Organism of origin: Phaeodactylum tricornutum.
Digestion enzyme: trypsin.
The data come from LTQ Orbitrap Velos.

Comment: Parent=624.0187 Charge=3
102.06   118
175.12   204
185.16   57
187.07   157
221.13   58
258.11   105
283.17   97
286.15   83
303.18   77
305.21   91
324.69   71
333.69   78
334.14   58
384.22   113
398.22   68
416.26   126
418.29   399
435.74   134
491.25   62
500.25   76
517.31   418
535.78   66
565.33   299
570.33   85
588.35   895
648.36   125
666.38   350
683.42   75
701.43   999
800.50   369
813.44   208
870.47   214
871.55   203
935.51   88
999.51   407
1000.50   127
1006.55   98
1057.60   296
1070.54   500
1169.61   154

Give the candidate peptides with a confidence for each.
  (+304.21)-LM(+15.99)TFGEAVLATIQR | 0.99

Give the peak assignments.
175.12 -> y1, 303.18 -> y2, 416.26 -> y3, 517.31 -> y4, 588.35 -> y5, 701.43 -> y6, 800.50 -> y7, 871.55 -> y8, 1057.60 -> y10, 418.29 -> b1, 565.33 -> b2, 666.38 -> b3, 813.44 -> b4, 870.47 -> b5, 999.51 -> b6, 1070.54 -> b7, 1169.61 -> b8, 286.15 -> y2-NH3, 570.33 -> y5-H2O, 683.42 -> y6-H2O, 648.36 -> b3-H2O, 935.51 -> b6-CH4SO, 1006.55 -> b7-CH4SO, 187.07 -> int(GE), 258.11 -> int(GEA), 334.14 -> int(FGE), 102.06 -> immonium E

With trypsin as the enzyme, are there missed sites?
Count: 0.

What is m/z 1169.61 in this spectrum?
m/z 1169.61 is labelled b8, which refers to the first 8 residues (LMTFGEAV), charge 1+.